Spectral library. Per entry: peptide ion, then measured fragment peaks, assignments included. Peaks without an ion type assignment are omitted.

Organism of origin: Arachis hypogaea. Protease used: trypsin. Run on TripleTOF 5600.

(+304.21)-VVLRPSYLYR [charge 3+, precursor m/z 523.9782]
- 136.077(74) imm. Y
- 158.094(14) y1-NH3
- 175.120(49) y1
- 305.214(22) intact tag
- 376.281(18) a1
- 404.274(53) b1
- 503.349(43) b2
- 614.339(12) y4
- 701.355(15) y5
- 798.428(49) y6
- 1050.578(19) y8-NH3
- 1119.667(32) b7
- 1569.943(100) parent
Estimated confidence: almost certain

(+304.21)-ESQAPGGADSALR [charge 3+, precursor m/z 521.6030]
- 175.120(50) y1
- 359.238(20) y3
- 422.222(41) y9++
- 434.249(60) b1
- 446.278(44) y4
- 503.270(25) b2-H2O
- 561.306(26) y5
- 631.331(36) b3-H2O
- 649.346(100) b3
- 689.347(42) y7
- 720.371(55) b4
- 746.383(84) y8
- 843.427(100) y9
Estimated confidence: almost certain

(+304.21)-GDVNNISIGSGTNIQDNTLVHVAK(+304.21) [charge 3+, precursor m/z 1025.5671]
- 110.072(20) imm. H
- 209.141(18) int VH-CO
- 237.134(31) int VH
- 362.233(20) b1
- 451.315(43) y1
- 477.254(80) b2
- 522.356(100) y2
- 576.323(30) b3
- 621.423(58) y3
- 690.383(21) b4
- 758.481(18) y4
- 804.412(76) b5
- 857.558(18) y5
- 889.505(11) a6
- 917.502(71) b6
- 970.638(13) y6
- 986.531(22) b7-H2O
- 1004.532(26) b7
- 1117.606(25) b8
- 1174.634(13) b9
Estimated confidence: almost certain